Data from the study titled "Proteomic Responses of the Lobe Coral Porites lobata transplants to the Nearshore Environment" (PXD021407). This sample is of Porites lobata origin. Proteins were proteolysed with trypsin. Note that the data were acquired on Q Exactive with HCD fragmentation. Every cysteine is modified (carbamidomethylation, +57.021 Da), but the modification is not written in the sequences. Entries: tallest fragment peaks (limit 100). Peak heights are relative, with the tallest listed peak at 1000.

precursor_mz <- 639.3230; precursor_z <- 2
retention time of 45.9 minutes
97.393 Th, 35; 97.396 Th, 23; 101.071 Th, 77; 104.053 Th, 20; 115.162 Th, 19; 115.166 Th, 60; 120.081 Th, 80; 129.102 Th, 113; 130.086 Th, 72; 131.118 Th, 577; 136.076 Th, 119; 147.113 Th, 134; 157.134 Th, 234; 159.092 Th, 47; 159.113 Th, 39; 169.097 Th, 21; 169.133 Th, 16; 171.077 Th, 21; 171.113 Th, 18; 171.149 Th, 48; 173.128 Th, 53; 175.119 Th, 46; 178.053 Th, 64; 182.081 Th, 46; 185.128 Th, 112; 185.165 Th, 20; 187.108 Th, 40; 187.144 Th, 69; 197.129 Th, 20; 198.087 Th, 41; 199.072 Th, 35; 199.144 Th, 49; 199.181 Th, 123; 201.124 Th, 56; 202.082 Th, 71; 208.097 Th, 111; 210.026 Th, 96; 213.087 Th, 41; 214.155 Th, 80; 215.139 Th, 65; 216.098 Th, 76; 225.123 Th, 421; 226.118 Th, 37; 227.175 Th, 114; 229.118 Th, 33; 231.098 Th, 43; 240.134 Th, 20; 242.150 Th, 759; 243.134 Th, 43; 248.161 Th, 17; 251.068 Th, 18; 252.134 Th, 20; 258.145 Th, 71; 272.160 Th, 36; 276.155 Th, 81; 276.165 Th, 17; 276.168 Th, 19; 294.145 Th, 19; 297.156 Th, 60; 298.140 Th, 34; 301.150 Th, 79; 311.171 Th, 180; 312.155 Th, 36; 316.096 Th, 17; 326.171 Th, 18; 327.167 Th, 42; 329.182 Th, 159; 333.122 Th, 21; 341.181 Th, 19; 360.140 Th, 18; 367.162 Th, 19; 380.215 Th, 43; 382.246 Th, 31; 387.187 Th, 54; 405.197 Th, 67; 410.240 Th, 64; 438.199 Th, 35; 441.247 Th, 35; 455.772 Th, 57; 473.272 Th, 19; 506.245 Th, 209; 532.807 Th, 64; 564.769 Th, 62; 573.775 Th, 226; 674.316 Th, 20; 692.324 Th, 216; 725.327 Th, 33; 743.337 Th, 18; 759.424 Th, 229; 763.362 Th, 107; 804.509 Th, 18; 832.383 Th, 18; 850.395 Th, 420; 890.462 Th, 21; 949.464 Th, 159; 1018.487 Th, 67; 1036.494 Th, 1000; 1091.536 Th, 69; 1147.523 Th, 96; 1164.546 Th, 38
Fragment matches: 1036.49 is y9; 242.15 is b2; 225.12 is b2-NH3; 850.40 is y7; 573.78 is y10-H2O^2; 692.32 is y5; 506.25 is y4; 311.17 is b3-H2O; 949.46 is y8; 329.18 is b3; 147.11 is y1; 129.10 is y1-H2O; 763.36 is y6; 1147.52 is y10-NH3; 276.16 is y2; 214.16 is a2; 101.07 is imm. Q; 216.10 is int(QS); 130.09 is y1-NH3; 258.15 is y2-H2O; 405.20 is y3; 1018.49 is y9-H2O; 410.24 is b4-H2O; 387.19 is y3-H2O; 159.09 is imm. W; 231.10 is int(TE); 213.09 is int(TE-H2O); 198.09 is int(QS-H2O); 187.11 is int(SV); 159.11 is int(SV-CO); 1164.55 is y10; 312.16 is b3-NH3; 169.10 is int(SV-H2O); 674.32 is y5-H2O; 832.38 is y7-H2O; 360.14 is int(TEE)
Call: IQSVSAWTEEK (0.99)
PTMs: none
Formula: C56H88N14O20
Theoretical neutral mass: 1276.6299 Da
Share of listed intensity explained: 59%
Cleavages seen: 10 of 10
Protein's organism: Porites lobata
Cleavage: one end was not made by the enzyme
Order not fixed by the main ion series: none